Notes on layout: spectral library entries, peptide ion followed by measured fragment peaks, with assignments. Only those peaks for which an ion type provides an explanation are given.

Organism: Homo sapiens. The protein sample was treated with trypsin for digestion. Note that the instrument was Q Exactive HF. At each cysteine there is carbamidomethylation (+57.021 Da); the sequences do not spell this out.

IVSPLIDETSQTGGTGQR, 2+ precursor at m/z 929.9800
157.097 : 92 internal SP-CO
175.119 : 135 y1
183.150 : 302 internal PL-CO
185.093 : 129 internal SP
185.165 : 259 a2
211.144 : 349 internal PL
213.160 : 180 b2
280.166 : 45 internal SPL-H2O
298.177 : 294 internal SPL
300.193 : 126 b3
324.229 : 117 internal PLI
360.200 : 44 y3
411.261 : 100 internal SPLI
439.256 : 161 internal PLID
510.329 : 56 b5
518.268 : 97 y5
568.300 : 38 internal PLIDE
575.291 : 262 y6
676.337 : 206 y7
771.881 : 49 y15-NH3²⁺
780.384 : 226 y15²⁺
804.397 : 171 y8
891.429 : 297 y9
992.476 : 340 y10
1121.514 : 368 y11
1218.534 : 64 y12-H2O
1219.525 : 111 y12-NH3
1236.546 : 1000 y12
1349.632 : 568 y13
1462.718 : 168 y14
1559.764 : 156 y15
1646.804 : 173 y16
Assignment confidence: firm

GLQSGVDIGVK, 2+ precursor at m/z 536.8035
129.102 : 227 y1-H2O
130.086 : 107 y1-NH3
143.118 : 1000 a2
147.113 : 270 y1
157.098 : 35 internal GV
171.113 : 279 b2
188.104 : 39 internal QS-CO
198.087 : 60 internal QS-H2O
201.124 : 40 internal DI-CO
216.098 : 53 internal QS
229.119 : 31 internal DI
242.151 : 32 internal LQ
244.130 : 32 internal SGV
246.181 : 73 y2
271.178 : 37 a3
272.124 : 53 internal GVD
286.140 : 59 internal DIG
299.172 : 70 b3
303.203 : 373 y3
359.156 : 88 internal SGVD
385.210 : 36 internal GVDI
416.287 : 483 y4
442.746 : 242 y9-H2O²⁺
531.315 : 294 y5
630.383 : 81 y6
639.313 : 42 b7-H2O
640.295 : 51 b7-NH3
687.404 : 313 y7
756.427 : 34 y8-H2O
774.436 : 536 y8
884.487 : 55 y9-H2O
885.470 : 211 y9-NH3
902.497 : 65 y9
Assignment confidence: firm

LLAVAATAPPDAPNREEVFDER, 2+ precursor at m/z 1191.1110
175.119 : 190 y1
199.181 : 14 a2
227.176 : 43 b2
286.152 : 31 y2-H2O
287.135 : 30 y2-NH3
298.213 : 87 b3
304.162 : 1000 y2
310.141 : 27 internal PPD
355.234 : 32 internal LAVA
397.281 : 17 b4
419.189 : 14 y3
468.319 : 17 b5
539.355 : 36 b6
622.394 : 66 b7-H2O
640.407 : 30 b7
665.328 : 68 y5
681.327 : 462 y11²⁺
693.431 : 62 b8-H2O
711.441 : 47 b8
794.367 : 32 y6
827.380 : 51 y14-NH3²⁺
835.894 : 90 y14²⁺
871.407 : 57 y15²⁺
923.410 : 16 y7
1182.104 : 64 parent-H2O²⁺
1343.639 : 14 y11-H2O
1344.626 : 54 y11-NH3
1361.645 : 181 y11
1653.756 : 110 y14-NH3
1670.781 : 46 y14
1716.888 : 27 b17
2078.063 : 298 b20
2207.104 : 37 b21
Assignment confidence: firm